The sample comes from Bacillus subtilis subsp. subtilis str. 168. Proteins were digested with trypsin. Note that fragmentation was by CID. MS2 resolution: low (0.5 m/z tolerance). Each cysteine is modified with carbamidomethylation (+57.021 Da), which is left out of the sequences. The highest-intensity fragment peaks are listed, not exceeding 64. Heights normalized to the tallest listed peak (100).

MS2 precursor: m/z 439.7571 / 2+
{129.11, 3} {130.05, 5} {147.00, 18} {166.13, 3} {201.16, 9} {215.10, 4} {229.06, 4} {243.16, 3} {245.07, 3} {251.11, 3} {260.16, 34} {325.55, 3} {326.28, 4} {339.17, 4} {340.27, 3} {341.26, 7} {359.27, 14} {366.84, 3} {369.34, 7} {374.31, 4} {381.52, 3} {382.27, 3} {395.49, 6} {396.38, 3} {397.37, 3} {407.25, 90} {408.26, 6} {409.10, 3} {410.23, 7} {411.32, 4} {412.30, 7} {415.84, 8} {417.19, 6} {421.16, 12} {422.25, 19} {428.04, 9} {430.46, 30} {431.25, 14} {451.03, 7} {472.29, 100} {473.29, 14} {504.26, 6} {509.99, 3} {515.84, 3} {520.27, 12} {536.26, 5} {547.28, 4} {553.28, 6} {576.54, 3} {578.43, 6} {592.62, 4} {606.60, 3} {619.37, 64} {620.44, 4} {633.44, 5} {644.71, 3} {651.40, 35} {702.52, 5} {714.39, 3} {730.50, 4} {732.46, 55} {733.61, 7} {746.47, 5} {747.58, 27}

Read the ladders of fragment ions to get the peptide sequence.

Charge 2+ and m/z 439.7571 put the neutral mass of the precursor at 877.500 Da.

The y series goes from the C-terminus, and its starting value is water plus a proton (19.018):
y1 147.00: +127.98 = K/Q
y3 407.25: +260.25 = a gap (could be E + M, or F + L/I, or L/I + M(+15.99), or P + Y, in either order)
y4 520.27: +113.02 = L/I
y5 619.37: +99.10 = V
y6 747.58: +128.21 = K/Q
Last y -> MH+ (whole peptide): 130.93 = M

Reading the b ions from the N-terminus, with a proton (1.007) as the start:
b 359.27: +358.26 = a stretch of undetermined residues
b 472.29: +113.02 = L/I
b 732.46: +260.17 = a gap (could be E + M, or F + L/I, or L/I + M(+15.99), or P + Y, in either order)
Subtract the last b ion from the whole peptide (MH+, less water): 128.04 = K/Q

From these steps alone: M(K/Q)VL[260.17](K/Q). Each L may be isoleucine.

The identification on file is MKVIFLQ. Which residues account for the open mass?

The gap of 260.17 is FL, calculated 260.152.
Total: 877.510 Da calculated, 877.500 Da from the precursor.

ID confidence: 0.99
Peak annotations:
147.00 y1
407.25 y3
520.27 y4
619.37 y5
747.58 y6
359.27 b3
472.29 b4
732.46 b6
129.11 y1-H2O
130.05 y1-NH3
730.50 y6-NH3
341.26 b3-H2O
714.39 b6-H2O
260.16 y2 or b2
408.26 y3 M+1
473.29 b4 M+1
620.44 y5 M+1
733.61 b6 M+1